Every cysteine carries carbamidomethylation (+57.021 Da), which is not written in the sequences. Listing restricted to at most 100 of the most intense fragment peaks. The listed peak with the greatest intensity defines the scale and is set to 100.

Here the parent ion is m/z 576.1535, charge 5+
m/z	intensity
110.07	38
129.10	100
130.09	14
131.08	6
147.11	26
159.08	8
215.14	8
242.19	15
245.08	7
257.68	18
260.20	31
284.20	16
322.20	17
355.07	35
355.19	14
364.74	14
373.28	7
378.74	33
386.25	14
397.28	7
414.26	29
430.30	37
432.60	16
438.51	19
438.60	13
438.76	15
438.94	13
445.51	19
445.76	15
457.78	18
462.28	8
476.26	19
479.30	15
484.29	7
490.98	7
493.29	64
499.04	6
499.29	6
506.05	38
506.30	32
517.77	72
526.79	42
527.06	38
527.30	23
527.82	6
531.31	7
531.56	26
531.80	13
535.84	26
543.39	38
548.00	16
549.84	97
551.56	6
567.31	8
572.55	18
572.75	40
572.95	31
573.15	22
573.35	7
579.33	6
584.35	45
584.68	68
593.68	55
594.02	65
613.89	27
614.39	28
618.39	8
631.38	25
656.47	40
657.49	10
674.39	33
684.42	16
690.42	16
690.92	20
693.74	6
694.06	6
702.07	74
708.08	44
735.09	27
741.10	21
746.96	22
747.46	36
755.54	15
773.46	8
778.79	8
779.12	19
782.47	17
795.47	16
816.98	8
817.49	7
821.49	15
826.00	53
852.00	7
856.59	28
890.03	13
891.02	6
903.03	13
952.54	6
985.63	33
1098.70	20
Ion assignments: y1 (147.11), y2 (260.20), y3 (373.28), y4 (430.30), y5 (543.39), y6 (656.47), y7 (755.54), y8 (856.59), y9 (985.63), y11(2+) (618.39), y13(2+) (690.42), y14(2+) (746.96), y15(2+) (782.47), y16(2+) (826.00), b3 (386.25), b4(2+) (257.68), b5(2+) (322.20), b6(2+) (378.74), b7(2+) (414.26), b8(2+) (457.78), b9(2+) (493.29), b10(2+) (549.84), b11(2+) (613.89), b12(3+) (438.60), b13(3+) (462.28), b16(2+) (821.49), b16(3+) (548.00), b17(3+) (593.68), b18(3+) (631.38), b19(3+) (674.39), b20(3+) (708.08), b21(3+) (741.10), b22(3+) (778.79), y1-H2O (129.10), y1-NH3 (130.09), y2-H2O (242.19), y16-H2O(2+) (816.98), b9-H2O(2+) (484.29), prec-H2O(5+) (572.55), prec-NH3(5+) (572.75), AS-CO internal (131.08), AS internal (159.08), ILG internal (284.20), ILGL internal (397.28), immonium H (110.07), b12(3+) isotope (438.94), prec-NH3(5+) isotope (572.95), prec-NH3(5+) 2nd isotope (573.15), prec-NH3(5+) 3rd isotope (573.35), b17(3+) isotope (594.02), b11(2+) isotope (614.39), y13(2+) isotope (690.92), y14(2+) isotope (747.46), b22(3+) isotope (779.12)
Best hit: RTKKELASALKSALSGHLETVILGLLK [confident]
PTMs: none
Calculated monoisotopic mass: 2875.7223 Da
Mass error: +3.1 ppm
Bonds covered: 23 of 26
Order taken from the database: R1-K3, S15-G16

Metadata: The sample was prepared from Homo sapiens. Proteins were proteolysed with trypsin. The peptide ions were fragmented by HCD.